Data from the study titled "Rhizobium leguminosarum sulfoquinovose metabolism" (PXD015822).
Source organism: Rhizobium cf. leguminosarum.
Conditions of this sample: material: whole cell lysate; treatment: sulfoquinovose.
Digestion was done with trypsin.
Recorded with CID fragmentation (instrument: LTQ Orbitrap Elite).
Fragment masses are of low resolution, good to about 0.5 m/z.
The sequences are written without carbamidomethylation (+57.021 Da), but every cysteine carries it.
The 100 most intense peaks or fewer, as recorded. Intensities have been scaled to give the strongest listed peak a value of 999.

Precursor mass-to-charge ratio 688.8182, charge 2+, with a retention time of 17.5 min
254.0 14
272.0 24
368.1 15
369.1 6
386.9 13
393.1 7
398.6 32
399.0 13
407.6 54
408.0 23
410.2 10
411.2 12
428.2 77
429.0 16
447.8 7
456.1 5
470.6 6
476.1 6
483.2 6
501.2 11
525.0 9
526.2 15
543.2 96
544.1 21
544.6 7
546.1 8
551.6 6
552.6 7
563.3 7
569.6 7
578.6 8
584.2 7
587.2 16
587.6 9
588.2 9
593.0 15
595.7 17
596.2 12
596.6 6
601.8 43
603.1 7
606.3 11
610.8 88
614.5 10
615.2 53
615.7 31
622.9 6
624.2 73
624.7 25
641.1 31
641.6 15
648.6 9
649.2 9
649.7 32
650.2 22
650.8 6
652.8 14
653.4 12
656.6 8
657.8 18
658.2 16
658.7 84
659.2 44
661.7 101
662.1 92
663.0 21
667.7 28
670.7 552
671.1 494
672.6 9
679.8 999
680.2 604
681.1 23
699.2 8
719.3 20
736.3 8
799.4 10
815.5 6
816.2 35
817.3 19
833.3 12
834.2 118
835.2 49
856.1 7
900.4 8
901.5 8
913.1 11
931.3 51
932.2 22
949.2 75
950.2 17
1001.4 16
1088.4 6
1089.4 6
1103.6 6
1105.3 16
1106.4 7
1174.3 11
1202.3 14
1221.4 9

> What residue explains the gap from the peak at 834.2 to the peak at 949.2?
The distance between the peaks is 115.0, which fits the residue mass of aspartate (D), 115.0.

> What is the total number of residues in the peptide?
It has 12 residues.

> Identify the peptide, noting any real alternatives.
EGGFGDRDDRPR
Confidence: 99%

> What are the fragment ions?
  679.8 prec-H2O^2
  834.2 b8
  543.2 y4
  428.2 y3
  949.2 b9
  624.2 y11^2
  407.6 y6^2
  615.2 y11-H2O^2
  931.3 b9-H2O
  835.2 b8 M+1
  816.2 b8-H2O
  398.6 y6-H2O^2
  641.1 y5-NH3
  272.0 y2
  544.1 y4 M+1
  719.3 b7
  950.2 b9 M+1
  429.0 y3 M+1

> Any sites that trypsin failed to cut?
Count: 1. Location: after R7.

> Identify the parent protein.
Small ribosomal subunit protein bS6 (rpsF, A0AAJ3DUE6, Rhizobium laguerreae), residues 137 to 148; it is shared, with other genes numbering 1.